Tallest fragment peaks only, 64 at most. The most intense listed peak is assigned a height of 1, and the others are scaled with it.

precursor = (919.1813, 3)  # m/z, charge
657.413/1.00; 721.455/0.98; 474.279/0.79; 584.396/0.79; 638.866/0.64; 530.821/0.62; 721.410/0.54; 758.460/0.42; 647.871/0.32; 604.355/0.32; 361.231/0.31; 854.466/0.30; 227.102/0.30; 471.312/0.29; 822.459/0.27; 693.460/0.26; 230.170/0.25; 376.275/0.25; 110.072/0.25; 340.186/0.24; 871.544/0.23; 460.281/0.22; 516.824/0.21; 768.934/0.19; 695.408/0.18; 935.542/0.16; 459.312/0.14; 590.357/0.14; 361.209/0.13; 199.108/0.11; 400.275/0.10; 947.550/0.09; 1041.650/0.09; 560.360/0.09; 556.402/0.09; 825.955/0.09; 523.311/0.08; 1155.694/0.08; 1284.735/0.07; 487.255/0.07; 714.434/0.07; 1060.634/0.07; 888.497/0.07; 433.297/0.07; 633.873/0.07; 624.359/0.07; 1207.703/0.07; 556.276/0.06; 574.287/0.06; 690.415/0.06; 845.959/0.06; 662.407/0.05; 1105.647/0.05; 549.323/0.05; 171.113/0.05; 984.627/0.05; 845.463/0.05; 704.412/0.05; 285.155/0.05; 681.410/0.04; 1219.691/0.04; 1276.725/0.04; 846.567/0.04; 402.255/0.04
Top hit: (+229.16)-GIALHPELFSIENGLLTPTM(+15.99)K(+229.16), 0.99
Molecular formula: C120[13C]8H209N27[15N]2O35S; Calculated mass: 2754.5396 Da; Error: -6.3 ppm; Bond coverage: 18 of 20; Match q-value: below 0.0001; Source protein: Long-chain-fatty-acid--CoA ligase (ACSL1, A0A9L0S9A9); Residues: 697-717; Measured neutral mass: 2754.522 Da
Peaks accounted for:
y_1 376.275
y_2 523.311
y_3 624.359
y_4 721.410
y_4(2+) 361.209
y_5 822.459
y_6 935.542
y_8 1105.647
y_9 1219.691
b_2 400.275
b_3 471.312
b_4 584.396
b_5 721.455
b_5(2+) 361.231
b_7 947.550
b_7(2+) 474.279
b_8 1060.634
b_8(2+) 530.821
b_9 1207.703
b_9(2+) 604.355
b_10(2+) 647.871
b_11(2+) 704.412
b_12(2+) 768.934
b_13(2+) 825.955
b_14(2+) 854.466
y_2-CH4SO 459.312
y_3-CH4SO 560.360
y_4-CH4SO 657.413
y_5-CH4SO 758.460
y_6-CH4SO 871.544
y_7-CH4SO 984.627
y_8-CH4SO 1041.650
y_9-CH4SO 1155.694
y_10-CH4SO 1284.735
b_10-H2O 1276.725
b_10-H2O(2+) 638.866
b_11-H2O(2+) 695.408
b_14-H2O(2+) 845.463
b_14-NH3(2+) 845.959
a_4 556.402
a_5 693.460
internal GL 171.113
internal TP 199.108
internal PE 227.102
internal NGL 285.155
internal PEL 340.186
internal PELF 487.255
internal PELFS 574.287
Imm-H 110.072
whole tag 230.170

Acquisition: The sample was sourced from Equus caballus. The sample: strain: Warmblood; material: gluteus medius muscle; mixed groups: myofibrillar myopathy and control horses in one TMT10 set; extract: RIPA buffer protein extract, tryptic peptides. Protein digestion was performed with trypsin. Measured on Q Exactive HF.